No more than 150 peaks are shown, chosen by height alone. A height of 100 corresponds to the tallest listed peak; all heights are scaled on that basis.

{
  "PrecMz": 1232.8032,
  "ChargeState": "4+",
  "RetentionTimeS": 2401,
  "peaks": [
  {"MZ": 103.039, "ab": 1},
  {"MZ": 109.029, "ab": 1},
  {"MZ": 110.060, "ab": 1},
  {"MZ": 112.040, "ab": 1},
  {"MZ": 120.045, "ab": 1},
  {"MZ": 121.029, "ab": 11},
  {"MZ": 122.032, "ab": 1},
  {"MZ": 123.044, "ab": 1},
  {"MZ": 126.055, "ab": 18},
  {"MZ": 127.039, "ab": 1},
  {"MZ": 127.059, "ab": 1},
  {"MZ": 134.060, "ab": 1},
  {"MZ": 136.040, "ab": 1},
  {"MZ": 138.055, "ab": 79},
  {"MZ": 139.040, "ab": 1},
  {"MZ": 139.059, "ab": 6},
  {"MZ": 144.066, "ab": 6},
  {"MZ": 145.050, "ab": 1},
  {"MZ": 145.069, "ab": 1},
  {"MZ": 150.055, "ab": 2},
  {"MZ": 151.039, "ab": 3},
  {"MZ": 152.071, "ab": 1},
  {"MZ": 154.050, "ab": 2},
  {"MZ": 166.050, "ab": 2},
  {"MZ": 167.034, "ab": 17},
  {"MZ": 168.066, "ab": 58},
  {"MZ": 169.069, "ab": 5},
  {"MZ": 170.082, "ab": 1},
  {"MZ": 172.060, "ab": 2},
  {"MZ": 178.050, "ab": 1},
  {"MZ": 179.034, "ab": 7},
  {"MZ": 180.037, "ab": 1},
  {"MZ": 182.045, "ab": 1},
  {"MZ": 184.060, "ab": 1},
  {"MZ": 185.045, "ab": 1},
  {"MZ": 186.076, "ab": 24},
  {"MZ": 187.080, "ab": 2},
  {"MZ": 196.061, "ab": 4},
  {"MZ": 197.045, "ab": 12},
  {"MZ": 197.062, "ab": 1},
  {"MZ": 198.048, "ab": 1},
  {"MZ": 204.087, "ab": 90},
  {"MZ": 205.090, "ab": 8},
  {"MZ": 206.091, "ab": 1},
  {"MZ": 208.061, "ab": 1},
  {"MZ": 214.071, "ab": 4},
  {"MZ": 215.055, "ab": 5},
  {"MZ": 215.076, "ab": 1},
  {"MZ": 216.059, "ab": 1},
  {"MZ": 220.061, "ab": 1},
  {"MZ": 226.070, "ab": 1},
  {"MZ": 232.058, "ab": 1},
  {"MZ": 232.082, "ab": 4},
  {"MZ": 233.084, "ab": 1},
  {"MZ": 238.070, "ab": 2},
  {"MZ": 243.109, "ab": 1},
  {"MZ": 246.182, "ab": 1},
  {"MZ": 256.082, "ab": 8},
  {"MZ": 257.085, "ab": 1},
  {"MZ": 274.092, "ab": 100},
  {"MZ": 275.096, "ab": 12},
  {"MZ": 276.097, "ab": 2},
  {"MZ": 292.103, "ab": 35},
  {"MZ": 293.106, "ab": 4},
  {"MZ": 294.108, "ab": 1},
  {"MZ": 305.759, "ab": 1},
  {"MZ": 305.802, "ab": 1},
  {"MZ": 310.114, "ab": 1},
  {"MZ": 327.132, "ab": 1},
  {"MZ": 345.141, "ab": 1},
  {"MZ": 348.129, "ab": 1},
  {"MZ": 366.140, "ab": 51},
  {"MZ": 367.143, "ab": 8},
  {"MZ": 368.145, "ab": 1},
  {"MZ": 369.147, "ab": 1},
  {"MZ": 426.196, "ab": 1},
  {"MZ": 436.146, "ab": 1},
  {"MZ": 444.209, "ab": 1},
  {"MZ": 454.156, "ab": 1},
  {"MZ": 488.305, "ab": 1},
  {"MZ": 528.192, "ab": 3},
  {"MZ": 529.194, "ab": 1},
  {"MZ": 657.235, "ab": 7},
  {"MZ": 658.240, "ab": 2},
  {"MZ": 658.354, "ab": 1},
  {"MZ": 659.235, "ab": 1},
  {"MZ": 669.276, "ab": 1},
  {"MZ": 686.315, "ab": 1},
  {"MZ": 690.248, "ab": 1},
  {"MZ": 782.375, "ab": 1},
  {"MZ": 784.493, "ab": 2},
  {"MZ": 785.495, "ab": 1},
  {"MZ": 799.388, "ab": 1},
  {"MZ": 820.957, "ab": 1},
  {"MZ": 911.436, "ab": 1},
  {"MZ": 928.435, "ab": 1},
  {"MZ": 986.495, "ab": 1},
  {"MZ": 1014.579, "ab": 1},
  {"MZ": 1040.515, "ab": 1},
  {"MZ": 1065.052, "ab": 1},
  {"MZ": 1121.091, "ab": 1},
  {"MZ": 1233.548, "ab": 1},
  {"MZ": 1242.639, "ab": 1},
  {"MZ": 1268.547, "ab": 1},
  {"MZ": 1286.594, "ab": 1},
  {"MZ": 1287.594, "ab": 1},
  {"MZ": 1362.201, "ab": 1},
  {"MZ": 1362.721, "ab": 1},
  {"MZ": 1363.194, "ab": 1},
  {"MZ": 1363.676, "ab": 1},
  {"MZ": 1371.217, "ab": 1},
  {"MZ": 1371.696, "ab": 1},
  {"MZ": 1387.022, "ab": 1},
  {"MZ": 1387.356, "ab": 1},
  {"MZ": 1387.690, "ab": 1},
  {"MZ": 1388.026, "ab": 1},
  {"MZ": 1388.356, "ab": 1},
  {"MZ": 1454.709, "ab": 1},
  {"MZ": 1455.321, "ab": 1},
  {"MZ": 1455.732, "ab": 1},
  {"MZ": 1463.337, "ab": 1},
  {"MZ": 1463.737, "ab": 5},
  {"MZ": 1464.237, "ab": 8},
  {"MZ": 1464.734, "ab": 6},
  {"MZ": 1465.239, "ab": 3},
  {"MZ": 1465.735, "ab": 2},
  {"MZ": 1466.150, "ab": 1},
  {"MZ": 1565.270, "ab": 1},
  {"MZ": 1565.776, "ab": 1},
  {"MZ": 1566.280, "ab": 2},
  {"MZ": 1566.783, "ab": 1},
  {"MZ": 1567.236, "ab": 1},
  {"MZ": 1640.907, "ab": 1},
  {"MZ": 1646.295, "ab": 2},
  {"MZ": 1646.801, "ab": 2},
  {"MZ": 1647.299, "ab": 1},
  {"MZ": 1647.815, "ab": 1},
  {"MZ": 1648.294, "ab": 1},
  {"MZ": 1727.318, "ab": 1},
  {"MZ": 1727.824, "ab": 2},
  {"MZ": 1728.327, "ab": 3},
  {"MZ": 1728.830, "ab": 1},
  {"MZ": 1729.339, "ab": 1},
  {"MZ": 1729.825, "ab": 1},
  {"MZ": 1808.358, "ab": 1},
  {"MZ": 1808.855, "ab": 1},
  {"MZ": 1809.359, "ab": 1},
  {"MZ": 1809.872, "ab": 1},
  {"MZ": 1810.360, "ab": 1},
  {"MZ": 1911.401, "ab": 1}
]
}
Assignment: no reliable match
Precursor neutral mass: 4927.184 Da

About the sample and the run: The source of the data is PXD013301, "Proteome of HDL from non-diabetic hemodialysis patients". Species sampled: Homo sapiens. The sample: material: HDL from plasma; clinical group: hemodialysis, non-diabetic. Enzyme: trypsin. Acquired on Q Exactive.